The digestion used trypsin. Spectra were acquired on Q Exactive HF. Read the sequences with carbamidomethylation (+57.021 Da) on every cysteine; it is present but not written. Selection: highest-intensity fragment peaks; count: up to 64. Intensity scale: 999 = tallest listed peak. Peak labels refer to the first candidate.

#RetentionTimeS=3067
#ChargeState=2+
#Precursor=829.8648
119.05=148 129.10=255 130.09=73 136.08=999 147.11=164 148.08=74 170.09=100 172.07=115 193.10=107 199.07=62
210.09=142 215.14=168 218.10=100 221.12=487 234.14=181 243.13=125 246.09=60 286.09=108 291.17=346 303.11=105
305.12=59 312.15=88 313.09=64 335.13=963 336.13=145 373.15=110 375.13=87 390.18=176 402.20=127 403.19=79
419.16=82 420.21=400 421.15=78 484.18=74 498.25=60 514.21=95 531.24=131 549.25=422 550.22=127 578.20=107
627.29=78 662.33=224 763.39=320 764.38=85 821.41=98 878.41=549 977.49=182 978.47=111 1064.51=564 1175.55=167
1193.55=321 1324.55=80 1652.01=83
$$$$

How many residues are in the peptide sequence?
Number of residues: 15.

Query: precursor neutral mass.
1657.715 Da, found by subtracting 1.00728 from the m/z and multiplying the difference by 2.

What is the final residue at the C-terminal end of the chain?
Lysine, K.

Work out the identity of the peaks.
y(1) +K	147.11
y(2) +S	234.14
y(3) +G	291.17
y(4) +E	420.21
y(5) +E	549.25
y(6) +I	662.33
y(8) +DT	878.41
y(10) +SV	1064.51
y(11) +E	1193.55
b(3) +YGN	335.13
y(1)-H2O	129.10
y(1)-NH3	130.09
y(4)-H2O	402.20
y(4)-NH3	403.19
y(5)-H2O	531.24
y(11)-H2O	1175.55
a(2)	193.10
internal GN	172.07
internal TI	215.14
internal NM-CO	218.10
internal IE	243.13
internal NM	246.09
internal GNM	303.11
internal NME	375.13
imm. Y	136.08

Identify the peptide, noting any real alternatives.
- YGNMESVDTIEEGSK | confident, 99%